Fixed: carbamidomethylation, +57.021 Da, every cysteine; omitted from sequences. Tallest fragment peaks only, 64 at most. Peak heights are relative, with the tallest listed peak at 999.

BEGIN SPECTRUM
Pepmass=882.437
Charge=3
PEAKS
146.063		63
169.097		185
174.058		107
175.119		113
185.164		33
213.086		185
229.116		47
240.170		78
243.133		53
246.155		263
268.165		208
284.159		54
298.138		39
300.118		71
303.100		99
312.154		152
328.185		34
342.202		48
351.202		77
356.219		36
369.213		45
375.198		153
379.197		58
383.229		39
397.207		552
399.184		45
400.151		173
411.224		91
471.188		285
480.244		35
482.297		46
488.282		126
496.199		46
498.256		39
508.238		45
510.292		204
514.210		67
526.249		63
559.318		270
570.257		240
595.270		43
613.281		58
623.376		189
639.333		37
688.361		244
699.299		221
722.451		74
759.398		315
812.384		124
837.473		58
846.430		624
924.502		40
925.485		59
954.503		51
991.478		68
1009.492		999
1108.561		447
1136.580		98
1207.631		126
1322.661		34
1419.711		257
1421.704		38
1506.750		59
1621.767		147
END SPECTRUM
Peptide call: [+42.0106]-MEPAVEILVDSPDVVYSAEAIEAR - secure, 99%
Modifications: acetylation on the N-terminus
Elemental formula: C116H185N27O41S
Calculated mass: 2644.2942 Da
Matched intensity: 86%
Bonds covered: 22 of 23
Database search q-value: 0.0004
Source protein: Inositol-3-phosphate synthase 1 (Isyna1, A0A061IMX3)
Position in protein: 1-24
Taxon: Cricetulus griseus
What each peak is:
  146.06 a1
  169.10 int. PA
  174.06 b1
  175.12 y1
  213.09 int. PD
  229.12 int. VE
  243.13 int. EI
  246.16 y2
  268.17 int. PAV
  298.14 int. EPA
  300.12 int. DSP
  303.10 b2
  312.15 int. PDV
  328.19 int. LVD
  342.20 int. VEI
  356.22 int. EIL
  375.20 y3
  397.21 int. EPAV
  399.18 int. VDSP
  400.15 b3
  411.22 int. PDVV
  471.19 b4
  488.28 y4
  510.29 int. PAVEI
  559.32 y5
  570.26 b5
  623.38 int. PAVEIL
  688.36 y6
  699.30 b6
  759.40 y7
  812.38 b7
  846.43 y8
  991.48 y9-18
  1009.49 y9
  1108.56 y10
  1207.63 y11
  1322.66 y12
  1419.71 y13
  1506.75 y14
  1621.77 y15

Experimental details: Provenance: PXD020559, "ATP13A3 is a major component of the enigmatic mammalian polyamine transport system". Derived from Cricetulus griseus. Sample conditions: strain: CHO cells; material: cells; extract: membrane fraction. Cleaved with trypsin. Acquisition instrument: Q Exactive HF. Charge deconvolution was applied to those fragments whose charge was readable.